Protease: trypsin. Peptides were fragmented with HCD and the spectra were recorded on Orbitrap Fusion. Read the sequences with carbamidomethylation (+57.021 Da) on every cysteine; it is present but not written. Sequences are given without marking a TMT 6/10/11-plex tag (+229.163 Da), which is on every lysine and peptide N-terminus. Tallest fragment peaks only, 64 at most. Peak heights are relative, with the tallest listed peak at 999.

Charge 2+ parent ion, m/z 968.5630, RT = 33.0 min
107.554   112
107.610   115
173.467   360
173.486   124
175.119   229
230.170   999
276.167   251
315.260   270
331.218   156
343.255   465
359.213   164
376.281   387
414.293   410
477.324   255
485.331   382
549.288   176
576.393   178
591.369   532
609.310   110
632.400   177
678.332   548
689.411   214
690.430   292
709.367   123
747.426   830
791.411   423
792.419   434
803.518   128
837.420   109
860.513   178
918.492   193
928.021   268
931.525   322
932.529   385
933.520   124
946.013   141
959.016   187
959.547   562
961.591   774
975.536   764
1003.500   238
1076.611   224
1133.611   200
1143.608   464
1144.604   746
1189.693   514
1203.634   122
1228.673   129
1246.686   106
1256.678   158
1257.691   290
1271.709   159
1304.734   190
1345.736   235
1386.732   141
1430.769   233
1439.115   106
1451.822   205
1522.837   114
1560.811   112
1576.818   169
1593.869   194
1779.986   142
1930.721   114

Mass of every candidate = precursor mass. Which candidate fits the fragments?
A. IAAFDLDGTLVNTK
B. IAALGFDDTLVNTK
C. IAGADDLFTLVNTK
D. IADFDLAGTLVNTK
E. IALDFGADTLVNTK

A, IAAFDLDGTLVNTK.

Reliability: confident
Marked peaks: 230.17 (tag ion), 315.26 (a1+), 343.26 (b1+), 376.28 (y1+), 414.29 (b2+), 477.32 (y2+), 485.33 (b3+), 591.37 (y3+), 632.40 (b4+), 690.43 (y4+), 747.43 (b5+), 803.52 (y5+), 860.51 (b6+), 959.55 (precursor-H2O++), 961.59 (y7+), 975.54 (b7+), 1076.61 (y8+), 1133.61 (b9+), 1189.69 (y9+), 1228.67 (b10-H2O+), 1246.69 (b10+), 1304.73 (y10+), 1451.82 (y11+), 1522.84 (y12+), 1593.87 (y13+)